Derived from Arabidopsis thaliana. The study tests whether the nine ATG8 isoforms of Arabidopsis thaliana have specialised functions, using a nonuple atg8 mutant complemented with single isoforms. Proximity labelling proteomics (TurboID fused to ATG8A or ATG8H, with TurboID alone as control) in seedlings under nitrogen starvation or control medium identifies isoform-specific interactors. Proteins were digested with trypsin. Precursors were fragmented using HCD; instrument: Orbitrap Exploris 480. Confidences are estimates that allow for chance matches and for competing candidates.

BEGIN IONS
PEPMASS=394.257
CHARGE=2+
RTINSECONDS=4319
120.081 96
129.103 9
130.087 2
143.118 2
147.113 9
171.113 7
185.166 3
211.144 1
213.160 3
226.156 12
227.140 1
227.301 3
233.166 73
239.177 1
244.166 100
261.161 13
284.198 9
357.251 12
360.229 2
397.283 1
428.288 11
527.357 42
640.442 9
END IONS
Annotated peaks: 147.113: y1; 244.166: y2; 357.251: y3; 428.288: y4; 527.357: y5; 640.442: y6; 261.161: b2; 360.229: b3; 129.103: y1-H2O; 130.087: y1-NH3; 226.156: y2-H2O; 227.140: y2-NH3; 233.166: a2; 143.118: VA-CO internal; 171.113: VA internal; 185.166: IV-CO internal; 211.144: LP internal; 213.160: IV internal; 284.198: IVA internal; 397.283: IVAL internal; 120.081: imm F
Peptide matches:
* FIVALPK (confidence 99%)
Intensity explained: 99%; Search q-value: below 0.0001; Observed mass: 786.499 Da; Residues the ladder does not order: none